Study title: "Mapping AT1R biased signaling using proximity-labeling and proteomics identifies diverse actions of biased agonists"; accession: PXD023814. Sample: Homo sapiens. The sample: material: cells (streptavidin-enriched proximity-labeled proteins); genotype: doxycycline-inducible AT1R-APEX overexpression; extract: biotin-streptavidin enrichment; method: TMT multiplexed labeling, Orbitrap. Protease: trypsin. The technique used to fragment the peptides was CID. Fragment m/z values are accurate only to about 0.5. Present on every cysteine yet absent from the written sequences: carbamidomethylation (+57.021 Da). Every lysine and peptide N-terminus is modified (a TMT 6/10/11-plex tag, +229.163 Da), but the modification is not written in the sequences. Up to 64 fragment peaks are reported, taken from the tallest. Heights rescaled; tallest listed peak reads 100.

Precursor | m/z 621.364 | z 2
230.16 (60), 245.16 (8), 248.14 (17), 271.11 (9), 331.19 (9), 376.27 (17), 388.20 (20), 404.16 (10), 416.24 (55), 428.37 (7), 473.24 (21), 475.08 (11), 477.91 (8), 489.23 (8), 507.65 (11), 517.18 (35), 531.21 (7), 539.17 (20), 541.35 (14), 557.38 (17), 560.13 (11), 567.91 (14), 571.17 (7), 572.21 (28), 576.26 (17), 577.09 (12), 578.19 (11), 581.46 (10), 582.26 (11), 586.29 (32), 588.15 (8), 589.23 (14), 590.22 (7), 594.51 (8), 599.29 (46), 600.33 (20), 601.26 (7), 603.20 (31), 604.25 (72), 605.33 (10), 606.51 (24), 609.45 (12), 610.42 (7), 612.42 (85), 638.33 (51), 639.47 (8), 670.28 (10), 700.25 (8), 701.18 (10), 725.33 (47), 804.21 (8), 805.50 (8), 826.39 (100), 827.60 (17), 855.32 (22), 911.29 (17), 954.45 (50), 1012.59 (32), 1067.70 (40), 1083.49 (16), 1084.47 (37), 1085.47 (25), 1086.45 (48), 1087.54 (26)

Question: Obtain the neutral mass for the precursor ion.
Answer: The expression (m/z − 1.00728) × 2 evaluates to 1240.713 Da.

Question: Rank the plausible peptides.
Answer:
* WTSPPGVIR (99%)

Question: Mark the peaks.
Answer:
271.11: y2-NH3 or y5^2+
388.20: a1
416.24: b1
489.23: a2
517.18: b2
541.35: y5
576.26: a3
586.29: b3-H2O
604.25: b3
605.33: b3 M+1
612.42: prec-H2O^2+
638.33: y6
639.47: y6 M+1
701.18: b4
725.33: y7
826.39: y8
855.32: b6
954.45: b7

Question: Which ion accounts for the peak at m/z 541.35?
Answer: m/z 541.35 is assigned as y5, that is, the last 5 residues (PGVIR), charge 1+.